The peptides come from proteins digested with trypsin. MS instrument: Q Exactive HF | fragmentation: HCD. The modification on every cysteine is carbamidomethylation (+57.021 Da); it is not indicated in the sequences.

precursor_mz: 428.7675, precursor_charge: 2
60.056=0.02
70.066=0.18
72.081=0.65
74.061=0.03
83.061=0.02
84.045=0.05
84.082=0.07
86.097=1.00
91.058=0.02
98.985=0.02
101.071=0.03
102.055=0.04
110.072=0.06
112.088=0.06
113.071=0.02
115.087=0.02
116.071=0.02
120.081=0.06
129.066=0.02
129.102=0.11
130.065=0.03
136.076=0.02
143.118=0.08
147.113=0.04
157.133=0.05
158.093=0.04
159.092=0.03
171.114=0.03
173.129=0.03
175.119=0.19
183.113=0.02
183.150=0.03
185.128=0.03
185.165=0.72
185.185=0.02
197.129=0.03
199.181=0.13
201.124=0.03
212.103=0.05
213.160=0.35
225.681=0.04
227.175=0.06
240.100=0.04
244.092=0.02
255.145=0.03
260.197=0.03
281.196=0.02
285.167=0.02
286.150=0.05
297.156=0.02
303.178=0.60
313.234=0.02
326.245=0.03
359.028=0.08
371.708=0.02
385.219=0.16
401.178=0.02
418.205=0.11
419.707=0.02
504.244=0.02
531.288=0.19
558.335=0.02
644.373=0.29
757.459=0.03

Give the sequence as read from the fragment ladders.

The precursor ion (m/z 428.7675, charge 2+) has a neutral mass of 855.520 Da.

y series, read from the C-terminus, starting from water plus a proton (19.018):
y1 175.119: +156.101 = R
y2 303.178: +128.059 = Q
y3 418.205: +115.027 = D
y4 531.288: +113.083 = L/I
y5 644.373: +113.085 = L/I
y6 757.459: +113.086 = L/I
Step from the final y ion to the whole peptide (MH+): 99.07 = V

From a start of one proton (1.007), the b ions read from the N-terminal end:
b2 213.160: +212.153 = tentatively L/I + V, order unknown
b3 326.245: +113.085 = L/I

Match: VLLLDQR, calculated mass 855.518 Da. These steps cannot tell L from I.

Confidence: secure, 99%
Fragment ions: 175.119 = y1, 303.178 = y2, 418.205 = y3, 531.288 = y4, 644.373 = y5, 757.459 = y6, 213.160 = b2, 326.245 = b3, 158.093 = y1-NH3, 285.167 = y2-H2O, 286.150 = y2-NH3, 401.178 = y3-NH3, 185.165 = a2, 199.181 = internal LL-CO, 227.175 = internal LL, 244.092 = internal DQ, 72.081 = Imm-V, 84.045 = Imm-Q-NH3, 86.097 = Imm-L/I, 101.071 = Imm-Q, 112.088 = Imm-R-NH3